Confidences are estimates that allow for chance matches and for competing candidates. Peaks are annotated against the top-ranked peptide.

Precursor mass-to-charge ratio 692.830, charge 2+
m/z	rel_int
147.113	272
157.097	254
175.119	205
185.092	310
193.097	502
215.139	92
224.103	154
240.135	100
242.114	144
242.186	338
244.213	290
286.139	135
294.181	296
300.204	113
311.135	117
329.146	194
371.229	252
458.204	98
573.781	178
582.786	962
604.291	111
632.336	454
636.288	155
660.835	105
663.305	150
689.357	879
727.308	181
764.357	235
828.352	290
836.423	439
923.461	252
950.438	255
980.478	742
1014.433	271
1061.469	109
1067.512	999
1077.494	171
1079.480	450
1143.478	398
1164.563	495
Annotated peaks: {"157.097": "int PS-28", "175.119": "y1", "185.092": "int PS", "193.097": "a2", "224.103": "int PSG-18", "242.114": "int PSG", "329.146": "int PSGS", "573.781": "y12-18(2+)", "582.786": "y12(2+)", "632.336": "y6", "689.357": "y7", "836.423": "y8", "923.461": "y9", "980.478": "y10", "1067.512": "y11", "1164.563": "y12"}
Call: GYPSGSFGPTTSAR
How sure: 0.99
Alternatives: none close
Mods: none
Share of listed intensity explained: 59%
Neutral mass: 1383.645 Da

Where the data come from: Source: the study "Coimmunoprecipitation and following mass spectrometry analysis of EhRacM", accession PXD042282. The sample under study is from Entamoeba histolytica HM-1:IMSS. The sample: strain: HM-1:IMSS; material: trophozoites; genotype: empty vector (pEhEx-HA mock); treatment: DSP crosslinking; medium: BIS medium; extract: anti-HA co-immunoprecipitation eluate. Enzyme: trypsin. The spectra were recorded on Orbitrap Fusion Lumos.